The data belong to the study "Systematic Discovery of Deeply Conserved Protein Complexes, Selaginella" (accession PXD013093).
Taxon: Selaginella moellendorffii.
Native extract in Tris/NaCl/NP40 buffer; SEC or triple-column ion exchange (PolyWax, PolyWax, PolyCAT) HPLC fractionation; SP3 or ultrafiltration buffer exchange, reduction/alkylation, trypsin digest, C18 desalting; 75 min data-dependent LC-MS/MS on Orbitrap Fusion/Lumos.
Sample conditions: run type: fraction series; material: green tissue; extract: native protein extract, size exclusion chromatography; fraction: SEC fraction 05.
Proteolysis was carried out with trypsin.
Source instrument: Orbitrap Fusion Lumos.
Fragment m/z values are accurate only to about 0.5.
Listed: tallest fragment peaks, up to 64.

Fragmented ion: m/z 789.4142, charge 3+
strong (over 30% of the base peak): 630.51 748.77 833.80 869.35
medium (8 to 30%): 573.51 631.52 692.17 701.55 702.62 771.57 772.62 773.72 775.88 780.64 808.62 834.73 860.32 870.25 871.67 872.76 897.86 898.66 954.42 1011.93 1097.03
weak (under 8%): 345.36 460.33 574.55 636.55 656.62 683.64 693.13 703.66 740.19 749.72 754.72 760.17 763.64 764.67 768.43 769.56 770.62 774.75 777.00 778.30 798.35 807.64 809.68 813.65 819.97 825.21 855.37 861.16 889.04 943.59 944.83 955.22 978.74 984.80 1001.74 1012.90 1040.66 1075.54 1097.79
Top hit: AFDGM(ox)ANPHLGLAAIVAAGIDGLR 90%
Molecular formula: C104H168N30O31S | Monoisotopic mass: 2365.2213 Da | Precursor error: -0.2 ppm | Intensity explained: 65% | Cleavages seen: 10 of 23 | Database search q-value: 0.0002 | Observed mass: 2365.221 Da
Annotated peaks: b18++ (869.35), y6 (630.51), b17++ (833.80), b15++ (748.77), b19++ (897.86), y8 (772.62), b14++ (692.17), b20++ (954.42), y7 (701.55), b21++ (1011.93), y6 13C (631.52), y9 (871.67), y8 13C (773.72), y5 (573.51), b23++ (1097.03), y9 13C (872.76), b18-H2O++ (860.32), y7 13C (702.62), b13++ (656.62), y4 (460.33), y5 13C (574.55), y3 (345.36), y10 (984.80)